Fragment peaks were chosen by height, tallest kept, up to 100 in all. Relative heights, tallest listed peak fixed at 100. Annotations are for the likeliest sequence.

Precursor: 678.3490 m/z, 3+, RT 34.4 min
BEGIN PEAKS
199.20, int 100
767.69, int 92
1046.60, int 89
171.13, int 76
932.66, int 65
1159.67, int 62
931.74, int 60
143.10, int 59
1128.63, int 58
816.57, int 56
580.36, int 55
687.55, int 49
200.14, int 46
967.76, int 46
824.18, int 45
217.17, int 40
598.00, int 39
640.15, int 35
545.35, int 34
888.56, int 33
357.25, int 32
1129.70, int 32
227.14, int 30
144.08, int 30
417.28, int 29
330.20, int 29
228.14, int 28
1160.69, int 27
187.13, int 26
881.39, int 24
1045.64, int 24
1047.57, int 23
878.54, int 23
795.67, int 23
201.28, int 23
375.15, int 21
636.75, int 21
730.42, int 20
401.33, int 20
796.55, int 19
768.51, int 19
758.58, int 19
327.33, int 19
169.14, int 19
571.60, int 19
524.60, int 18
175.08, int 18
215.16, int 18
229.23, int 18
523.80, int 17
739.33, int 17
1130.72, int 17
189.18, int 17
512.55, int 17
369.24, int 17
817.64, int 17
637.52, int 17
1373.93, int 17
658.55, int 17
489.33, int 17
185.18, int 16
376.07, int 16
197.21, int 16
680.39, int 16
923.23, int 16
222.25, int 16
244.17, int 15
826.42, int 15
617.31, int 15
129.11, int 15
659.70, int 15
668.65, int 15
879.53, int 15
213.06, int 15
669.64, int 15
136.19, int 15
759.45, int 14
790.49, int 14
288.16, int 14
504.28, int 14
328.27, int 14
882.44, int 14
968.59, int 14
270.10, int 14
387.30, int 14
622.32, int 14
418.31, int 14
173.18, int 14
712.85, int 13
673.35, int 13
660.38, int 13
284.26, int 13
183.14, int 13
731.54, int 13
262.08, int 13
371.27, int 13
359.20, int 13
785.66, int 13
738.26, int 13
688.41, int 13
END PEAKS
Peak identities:
- 767.69: y13^2
- 1046.60: y9
- 171.13: b2
- 1159.67: y10
- 931.74: y8 or y16^2
- 143.10: a2
- 816.57: y7
- 580.36: y10^2
- 687.55: y12^2
- 967.76: y17^2
- 824.18: y14^2
- 545.35: y4
- 888.56: y15^2
- 417.28: y3
- 1160.69: y10 isotope
- 1047.57: y9 isotope
- 175.08: y1
- 523.80: y9^2
- 369.24: b4-18
- 817.64: y7 isotope
- 1373.93: y12
- 658.55: y5
- 387.30: b4 or y10^3
- 660.38: b6
Leading candidate: VASELC[+57.0215]TIIDDGTIKNQR
Conf.: very high, 99%
Chemical formula: C84H145N25O31S | Mass error: -0.4 ppm | Bonds covered: 13 of 17 | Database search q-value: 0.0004 | Measured neutral mass: 2032.025 Da | Order not shown by the fragments: T7-I8, G12-T13, N16-Q17

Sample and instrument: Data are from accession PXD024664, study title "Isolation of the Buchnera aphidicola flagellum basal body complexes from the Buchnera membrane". The sample was sourced from Buchnera aphidicola str. APS (Acyrthosiphon pisum). Sample details: strain: APS (symbiont of Acyrthosiphon pisum); material: Buchnera cells isolated from pea aphids; host: Acyrthosiphon pisum line LSR1, 4th instar. Proteolysis: trypsin. Measurements were performed with Orbitrap Fusion as the instrument. Low-resolution MS/MS; allow 0.5 m/z on fragment masses.